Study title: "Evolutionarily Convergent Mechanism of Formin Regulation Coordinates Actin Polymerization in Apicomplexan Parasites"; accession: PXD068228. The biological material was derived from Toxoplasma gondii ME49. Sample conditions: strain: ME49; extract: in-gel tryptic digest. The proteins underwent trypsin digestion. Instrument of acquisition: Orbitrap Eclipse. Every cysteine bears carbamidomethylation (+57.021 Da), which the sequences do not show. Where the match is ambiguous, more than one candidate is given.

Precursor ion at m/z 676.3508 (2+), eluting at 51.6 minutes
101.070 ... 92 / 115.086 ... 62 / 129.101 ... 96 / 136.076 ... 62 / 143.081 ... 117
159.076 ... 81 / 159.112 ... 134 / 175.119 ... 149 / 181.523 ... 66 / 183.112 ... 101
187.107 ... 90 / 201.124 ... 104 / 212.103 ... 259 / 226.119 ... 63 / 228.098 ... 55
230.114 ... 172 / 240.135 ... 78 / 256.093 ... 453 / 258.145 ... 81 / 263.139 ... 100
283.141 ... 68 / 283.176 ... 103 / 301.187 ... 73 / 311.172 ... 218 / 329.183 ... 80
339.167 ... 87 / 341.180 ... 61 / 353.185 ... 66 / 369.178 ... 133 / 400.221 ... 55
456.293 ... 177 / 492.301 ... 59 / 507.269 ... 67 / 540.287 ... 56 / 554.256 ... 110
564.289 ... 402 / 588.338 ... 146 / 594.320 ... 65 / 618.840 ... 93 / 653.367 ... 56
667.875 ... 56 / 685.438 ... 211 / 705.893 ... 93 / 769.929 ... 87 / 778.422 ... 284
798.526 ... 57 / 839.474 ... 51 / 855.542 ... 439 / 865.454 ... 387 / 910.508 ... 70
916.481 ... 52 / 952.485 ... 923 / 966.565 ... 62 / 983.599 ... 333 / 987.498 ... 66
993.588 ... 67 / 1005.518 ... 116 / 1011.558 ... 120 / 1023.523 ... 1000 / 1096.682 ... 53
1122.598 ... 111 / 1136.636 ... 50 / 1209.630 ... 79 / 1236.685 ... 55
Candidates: {"AASVASSTLGGFGAR": "99%"}
Elemental formula: C57H94N18O20
Calculated monoisotopic mass: 1350.6892 Da
Mass error: -1.6 ppm
Intensity explained: 53%
Backbone bonds with an ion: 9 of 14
From protein: AP2 domain transcription factor AP2X-1 (AP2X1, S8G6D4)
Residues: 1278-1292
Fragment ions: 1023.523: y11, 952.485: y10, 564.289: y6, 865.454: y9, 778.422: y8, 212.103: b3-18, 311.172: b4-18, 230.114: b3, 175.119: y1, 159.112: internal SV-28, 143.081: b2, 1005.518: y11-18, 1122.598: y12, 187.107: internal SV, 159.076: internal AS, 258.145: internal ASV, 329.183: b4, 1209.630: y13, 240.135: internal ASV-18, 301.187: a4, 507.269: y5, 115.086: a2, 400.221: b5
Probably co-isolated: GESGSVSVSPQTASVIHVER/3 at m/z 676.01, with 540.287: y4, 839.474: y7, 910.508: y8, 1011.558: y9